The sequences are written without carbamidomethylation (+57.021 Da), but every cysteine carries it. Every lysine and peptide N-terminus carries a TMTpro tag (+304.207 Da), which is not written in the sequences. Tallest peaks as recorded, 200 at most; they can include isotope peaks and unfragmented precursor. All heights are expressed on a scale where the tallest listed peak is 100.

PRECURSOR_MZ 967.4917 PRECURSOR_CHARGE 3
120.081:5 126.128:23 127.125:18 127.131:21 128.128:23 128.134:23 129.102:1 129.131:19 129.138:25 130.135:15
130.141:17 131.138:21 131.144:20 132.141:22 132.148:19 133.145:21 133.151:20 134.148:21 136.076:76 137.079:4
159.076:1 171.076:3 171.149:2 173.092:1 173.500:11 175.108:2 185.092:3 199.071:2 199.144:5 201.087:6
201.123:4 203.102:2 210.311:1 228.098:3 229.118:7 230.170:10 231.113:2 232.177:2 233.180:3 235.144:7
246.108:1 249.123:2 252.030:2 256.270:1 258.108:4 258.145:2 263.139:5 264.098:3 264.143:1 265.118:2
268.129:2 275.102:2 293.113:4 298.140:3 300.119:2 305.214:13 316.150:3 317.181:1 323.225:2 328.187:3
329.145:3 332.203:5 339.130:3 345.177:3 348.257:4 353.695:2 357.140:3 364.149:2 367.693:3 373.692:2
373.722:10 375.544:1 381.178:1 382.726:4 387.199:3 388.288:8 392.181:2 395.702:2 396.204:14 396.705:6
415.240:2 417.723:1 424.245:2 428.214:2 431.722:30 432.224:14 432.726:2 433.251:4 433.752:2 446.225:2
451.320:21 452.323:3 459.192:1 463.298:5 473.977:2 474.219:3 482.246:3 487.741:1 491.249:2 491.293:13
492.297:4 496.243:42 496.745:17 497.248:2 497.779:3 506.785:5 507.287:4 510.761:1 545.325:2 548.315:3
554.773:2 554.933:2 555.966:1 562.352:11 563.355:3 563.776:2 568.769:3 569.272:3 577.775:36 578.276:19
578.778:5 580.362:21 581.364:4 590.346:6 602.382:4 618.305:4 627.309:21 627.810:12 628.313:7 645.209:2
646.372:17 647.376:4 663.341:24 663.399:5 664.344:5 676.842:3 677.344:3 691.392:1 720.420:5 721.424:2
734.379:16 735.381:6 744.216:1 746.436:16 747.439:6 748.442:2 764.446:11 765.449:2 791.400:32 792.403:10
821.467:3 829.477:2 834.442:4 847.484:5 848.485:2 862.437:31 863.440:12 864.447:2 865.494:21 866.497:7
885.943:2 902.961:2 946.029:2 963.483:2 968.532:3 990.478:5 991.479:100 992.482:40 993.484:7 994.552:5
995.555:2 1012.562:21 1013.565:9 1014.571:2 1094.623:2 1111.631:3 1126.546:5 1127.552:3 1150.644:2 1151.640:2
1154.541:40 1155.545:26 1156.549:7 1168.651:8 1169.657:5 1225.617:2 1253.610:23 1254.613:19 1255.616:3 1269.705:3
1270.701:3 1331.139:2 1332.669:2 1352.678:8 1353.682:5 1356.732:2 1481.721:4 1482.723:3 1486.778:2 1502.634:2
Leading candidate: ENDQATYFSSVFLQTPEGMK
Probability: 90%
Other possibilities: none in contention
Mods: only the fixed ones | Theoretical neutral mass: 2899.4559 Da | Precursor error: -0.9 ppm | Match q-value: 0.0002
Identified fragments: y5 (865.494); y5(2+) (433.251); b2 (548.315); b3 (663.341); b4 (791.400); b5 (862.437); b6 (963.483); b7 (1126.546); y5-18 (847.484); y5-18(2+) (424.245); y19-17(2+) (1225.617); a5 (834.442); F immonium (120.081); Y immonium (136.076); tag reporter (126.128); tag reporter (127.125); tag reporter (127.131); tag reporter (128.128); tag reporter (128.134); tag reporter (129.131); tag reporter (129.138); tag reporter (130.135); tag reporter (130.141); tag reporter (131.138); tag reporter (131.144); tag reporter (132.141); tag reporter (132.148); tag reporter (133.145); tag reporter (133.151); tag reporter (134.148); Y immonium+i (137.079); y5(2+)+i (433.752); b3+i (664.344); b4+i (792.403); y5-18+i (848.485); b5+i (863.440); b5+2i (864.447); y5+i (866.497); b7+i (1127.552)

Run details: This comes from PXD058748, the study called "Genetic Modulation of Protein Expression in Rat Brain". Sampled organism(s): Rattus norvegicus. Conditions of this sample: material: whole brain. Cleaved with trypsin. For these measurements the instrument was Orbitrap Fusion and fragmentation was done by HCD.